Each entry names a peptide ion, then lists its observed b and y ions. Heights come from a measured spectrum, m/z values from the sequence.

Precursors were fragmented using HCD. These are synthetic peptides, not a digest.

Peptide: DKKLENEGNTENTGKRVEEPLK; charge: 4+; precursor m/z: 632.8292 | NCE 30
147.11	629 <y1>
244.13	265 <b2>
260.20	40 <y2>
357.25	304 <y3>
372.22	53 <b3>
424.24	53 <y11^3+>
429.22	170 <b7^2+>
457.73	204 <b8^2+>
485.31	53 <b4>
486.29	83 <y4>
500.94	144 <y13^3+>
514.75	174 <b9^2+>
528.31	136 <y9^2+>
538.95	116 <y14^3+>
557.96	106 <y15^3+>
565.28	124 <b10^2+>
578.84	155 <y10^2+>
614.35	182 <b5>
615.33	87 <y5>
635.86	634 <y11^2+>
638.99	89 <y17^3+>
700.38	683 <y12^2+>
719.70	89 <y19^3+>
750.90	1000 <y13^2+>
757.04	342 <b20^3+>
762.40	453 <y20^3+>
794.73	89 <b21^3+>
807.93	533 <y14^2+>
836.44	846 <y15^2+>
857.44	80 <b7>
900.96	109 <y16^2+>
914.46	121 <b8>
957.98	69 <y17^2+>
1028.50	84 <b9>

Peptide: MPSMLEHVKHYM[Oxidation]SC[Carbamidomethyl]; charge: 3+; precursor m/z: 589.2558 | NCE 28
179.05	246 <y1>
229.10	69 <b2>
266.08	202 <y2>
316.13	57 <b3>
413.12	58 <y3>
539.23	43 <y8^2+>
576.18	46 <y4>
603.76	19 <y9^2+>
660.30	95 <y10^2+>
677.33	23 <b11^2+>
713.24	70 <y5>
725.82	111 <y11^2+>
750.84	33 <b12^2+>
769.33	521 <y12^2+>
817.86	1000 <y13^2+>
826.36	32 <b7>
841.33	56 <y6>
925.43	47 <b8>
940.40	59 <y7>
1077.46	39 <y8>

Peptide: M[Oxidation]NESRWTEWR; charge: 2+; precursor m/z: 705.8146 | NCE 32
175.12	295 <y1>
262.09	70 <b2>
361.20	1000 <y2>
391.13	24 <b3>
467.24	22 <y6^2+>
490.24	51 <y3>
510.75	415 <y7^2+>
575.28	36 <y8^2+>
591.29	95 <y4>
632.30	80 <y9^2+>
777.37	179 <y5>
1050.43	268 <b8>
1236.51	29 <b9>

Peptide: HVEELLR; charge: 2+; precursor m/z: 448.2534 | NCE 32
175.12	217 <y1>
237.13	423 <b2>
288.20	23 <y2>
366.18	19 <b3>
401.29	99 <y3>
495.22	48 <b4>
530.33	155 <y4>
608.30	55 <b5>
659.37	1000 <y5>
721.39	12 <b6>
758.44	671 <y6>

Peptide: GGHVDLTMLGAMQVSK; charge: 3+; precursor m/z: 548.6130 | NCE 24
147.11	20 <y1>
234.14	41 <y2>
296.66	19 <y5^2+>
333.21	16 <y3>
351.18	16 <b4>
360.69	45 <y7^2+>
406.19	70 <b8^2+>
417.23	124 <y8^2+>
461.27	23 <y4>
462.73	41 <b9^2+>
482.75	15 <y9^2+>
491.24	19 <b10^2+>
579.29	60 <b6>
592.31	156 <y5>
663.35	210 <y6>
680.34	243 <b7>
720.37	1000 <y7>
811.38	480 <b8>
833.45	215 <y8>
924.46	54 <b9>
964.50	43 <y9>
981.48	14 <b10>
1052.52	15 <b11>

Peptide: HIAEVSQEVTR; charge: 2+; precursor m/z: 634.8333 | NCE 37
175.12	117 <y1>
251.15	356 <b2>
276.17	31 <y2>
322.19	26 <b3>
375.24	64 <y3>
451.23	48 <b4>
504.28	21 <y4>
550.30	15 <b5>
632.34	24 <y5>
637.33	5 <b6>
719.37	121 <y6>
765.39	7 <b7>
818.44	158 <y7>
894.43	8 <b8>
947.48	128 <y8>
1018.52	1000 <y9>
1131.60	251 <y10>

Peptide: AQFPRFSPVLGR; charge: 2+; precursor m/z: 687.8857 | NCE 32
175.12	1000 <y1>
200.10	755 <b2>
232.14	105 <y2>
347.17	106 <b3>
514.80	191 <y9^2+>
541.35	153 <y5>
775.45	162 <y7>
1030.55	271 <b9>
1200.65	240 <b11>

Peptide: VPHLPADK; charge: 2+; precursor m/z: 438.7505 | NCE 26
147.11	82 <y1>
197.13	70 <b2>
262.14	31 <y2>
333.18	11 <y3>
334.19	51 <b3>
340.69	774 <y6^2+>
365.70	2 <b7^2+>
389.22	1000 <y7^2+>
430.23	344 <y4>
447.27	49 <b4>
543.31	166 <y5>
544.32	42 <b5>
615.36	8 <b6>
680.37	208 <y6>
730.39	28 <b7>
777.43	79 <y7>

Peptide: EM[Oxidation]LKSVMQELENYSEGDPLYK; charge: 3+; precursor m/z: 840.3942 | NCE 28
147.11	111 <y1>
277.09	100 <b2>
310.18	207 <y2>
390.17	42 <b3>
482.24	105 <b8^2+>
520.31	883 <y4>
546.76	460 <b9^2+>
603.30	131 <b10^2+>
635.34	67 <y5>
667.82	121 <b11^2+>
692.36	426 <y6>
704.36	105 <b6>
724.84	147 <b12^2+>
806.37	252 <b13^2+>
821.40	352 <y7>
835.41	227 <b7>
849.89	41 <b14^2+>
908.44	1000 <y8>
963.46	134 <b8>
1071.50	387 <y9>
1092.51	238 <b9>
1185.54	433 <y10>
1205.59	94 <b10>
1314.58	232 <y11>
1334.63	56 <b11>
1427.67	73 <y12>
1448.68	49 <b12>

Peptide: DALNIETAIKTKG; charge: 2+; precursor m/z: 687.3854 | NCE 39
187.07	1000 <b2>
204.13	289 <y2>
300.16	596 <b3>
305.18	298 <y3>
414.20	352 <b4>
433.28	643 <y4>
527.28	101 <b5>
546.36	189 <y5>
617.40	128 <y6>
718.45	254 <y7>
847.49	248 <y8>
960.57	111 <y9>
1074.62	130 <y10>

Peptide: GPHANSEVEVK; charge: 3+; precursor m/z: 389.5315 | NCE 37
147.11	980 <y1>
155.08	70 <b2>
237.65	28 <y4^2+>
239.11	22 <b5^2+>
246.18	1000 <y2>
282.63	33 <b6^2+>
292.14	376 <b3>
363.18	343 <b4>
375.22	284 <y3>
474.29	457 <y4>
477.22	136 <b5>
564.25	207 <b6>
603.33	41 <y5>
693.30	63 <b7>

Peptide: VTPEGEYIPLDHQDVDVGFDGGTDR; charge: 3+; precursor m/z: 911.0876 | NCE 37
175.12	331 <y1>
201.12	117 <b2>
290.15	19 <y2>
384.17	17 <y7^2+>
391.19	12 <y3>
448.22	37 <y4>
505.24	1000 <y5>
620.26	136 <y6>
759.33	134 <y14^2+>
767.33	85 <y7>
816.85	54 <y15^2+>
824.35	454 <y8>
921.92	459 <y17^2+>
923.42	511 <y9>
978.46	59 <y18^2+>
1038.45	304 <y10>
1137.52	273 <y11>
1153.02	38 <y21^2+>
1252.54	334 <y12>
1380.60	171 <y13>
1517.66	147 <y14>
1632.69	40 <y15>
1842.83	132 <y17>

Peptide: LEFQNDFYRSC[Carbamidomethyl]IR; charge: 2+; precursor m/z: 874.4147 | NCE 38
175.12	617 <y1>
243.13	857 <b2>
288.20	124 <y2>
390.20	78 <b3>
448.23	103 <y3>
501.25	1000 <y7^2+>
535.27	375 <y4>
558.77	105 <y8^2+>
615.79	17 <y9^2+>
679.82	65 <y10^2+>
747.33	17 <b6>
753.35	367 <y11^2+>
817.87	92 <y12^2+>
1001.50	68 <y7>
1057.46	22 <b8>
1213.56	360 <b9>
1460.63	25 <b11>